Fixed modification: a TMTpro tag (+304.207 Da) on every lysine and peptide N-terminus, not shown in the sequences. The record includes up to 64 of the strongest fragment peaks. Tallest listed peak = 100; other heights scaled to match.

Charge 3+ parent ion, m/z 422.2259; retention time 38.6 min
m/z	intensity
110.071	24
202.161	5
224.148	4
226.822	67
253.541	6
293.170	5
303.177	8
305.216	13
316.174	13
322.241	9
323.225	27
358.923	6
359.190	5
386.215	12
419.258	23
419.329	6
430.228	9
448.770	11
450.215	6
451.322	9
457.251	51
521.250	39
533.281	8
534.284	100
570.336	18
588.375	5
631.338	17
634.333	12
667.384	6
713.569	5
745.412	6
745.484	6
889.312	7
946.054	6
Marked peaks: y2 (303.18), y3 (450.22), y4 (521.25), y5 (634.33), b1 (419.26), b2 (534.28), b3 (631.34), y3-CH4SO (386.22), y4-CH4SO (457.25), y5-CH4SO (570.34), tag ion (305.22)
Likeliest peptide: NDPLAM[Oxidation]QR
Probability: 0.99
Molecular formula: C46[13C]7H90N14[15N]2O17S | Calculated mass: 1263.6566 Da | Precursor mass error: -0.6 ppm | Share of listed intensity explained: 54% | Precursor neutral mass: 1263.656 Da | Order not shown by the fragments: Q7-R8

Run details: The protease here was trypsin. The peptides were measured on Orbitrap Fusion Lumos.